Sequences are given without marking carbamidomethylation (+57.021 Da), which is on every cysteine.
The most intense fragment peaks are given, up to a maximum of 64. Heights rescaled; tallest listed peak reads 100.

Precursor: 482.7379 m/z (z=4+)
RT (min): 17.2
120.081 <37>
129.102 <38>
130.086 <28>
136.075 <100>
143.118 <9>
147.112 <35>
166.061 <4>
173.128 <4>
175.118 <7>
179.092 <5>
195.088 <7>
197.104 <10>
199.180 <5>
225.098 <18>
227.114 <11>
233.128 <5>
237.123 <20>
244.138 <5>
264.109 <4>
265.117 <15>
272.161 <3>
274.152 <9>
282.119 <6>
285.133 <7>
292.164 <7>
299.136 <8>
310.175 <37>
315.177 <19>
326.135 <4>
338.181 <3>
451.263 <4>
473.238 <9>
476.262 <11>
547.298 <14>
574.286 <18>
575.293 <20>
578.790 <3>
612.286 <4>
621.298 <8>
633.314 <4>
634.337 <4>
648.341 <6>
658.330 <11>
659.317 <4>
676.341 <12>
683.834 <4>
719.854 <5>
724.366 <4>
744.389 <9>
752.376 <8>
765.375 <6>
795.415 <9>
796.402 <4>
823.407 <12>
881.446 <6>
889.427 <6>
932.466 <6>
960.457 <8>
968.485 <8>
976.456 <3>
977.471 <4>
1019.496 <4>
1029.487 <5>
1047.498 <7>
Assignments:
120.081: F immonium
129.102: y1-H2O
130.086: y1-NH3
136.075: Y immonium
147.112: y1
195.088: int. HG
197.104: int. HS-CO
225.098: int. HS
237.123: y3²⁺
244.138: int. SR
264.109: int. SHG-H2O
265.117: int. YT
272.161: int. GIT
282.119: int. SHG
285.133: int. FH
292.164: y2-H2O
310.175: y2
315.177: b3
473.238: y3
547.298: a5
574.286: y4
575.293: b5
612.286: b11-H2O²⁺
621.298: b11²⁺
648.341: a6
658.330: b6-H2O
659.317: b6-NH3
676.341: b6
744.389: y6
795.415: a7
823.407: b7
881.446: y7
968.485: y8
1019.496: a9
1029.487: b9-H2O
1047.498: b9
Sequence: ASRPYTFHSHGITYYK (prob. 90%)
PTMs: none
Monoisotopic mass: 1926.9377 Da
Mass error: -7.9 ppm
Bonds covered: 12 of 15
Protein match: Ceruloplasmin (CP, P00450)
Protein's organism: Homo sapiens
Order not shown by the fragments: A1-R3, P4-Y5

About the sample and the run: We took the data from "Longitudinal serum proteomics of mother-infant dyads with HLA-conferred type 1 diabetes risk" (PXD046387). This sample is of Homo sapiens origin. Recorded for this sample: material: serum; clinical group: HLA-conferred type 1 diabetes risk; time: time of delivery. The peptides result from digestion with trypsin. Instrument: Q Exactive HF; fragmentation: HCD.